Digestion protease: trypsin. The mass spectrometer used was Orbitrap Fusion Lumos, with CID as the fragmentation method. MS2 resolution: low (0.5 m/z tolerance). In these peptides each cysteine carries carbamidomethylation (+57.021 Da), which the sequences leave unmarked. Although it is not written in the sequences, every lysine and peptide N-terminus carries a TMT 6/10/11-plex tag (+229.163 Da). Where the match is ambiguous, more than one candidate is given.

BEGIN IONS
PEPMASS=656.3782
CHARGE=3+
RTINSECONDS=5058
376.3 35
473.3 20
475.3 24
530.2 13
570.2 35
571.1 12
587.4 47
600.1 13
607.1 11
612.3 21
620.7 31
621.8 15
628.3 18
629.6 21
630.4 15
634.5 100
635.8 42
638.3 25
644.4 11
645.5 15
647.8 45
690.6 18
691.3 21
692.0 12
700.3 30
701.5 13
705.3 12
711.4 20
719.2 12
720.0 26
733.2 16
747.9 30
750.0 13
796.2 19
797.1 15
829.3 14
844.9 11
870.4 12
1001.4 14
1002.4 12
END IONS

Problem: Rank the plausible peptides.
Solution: IEIWVMHEIGGPK (99%)

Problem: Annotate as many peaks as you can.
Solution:
- y1, 376.3
- y2, 473.3
- y3, 530.2
- b7^2, 570.2
- y4, 587.4
- b8^2, 634.5
- y10^2, 692.0
- y5, 700.3
- y5+i, 701.5
- b11^2, 747.9
- y6, 829.3
- b5, 870.4
- b6, 1001.4

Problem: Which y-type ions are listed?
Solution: y1, y2, y3, y4, y5, y6 and y10.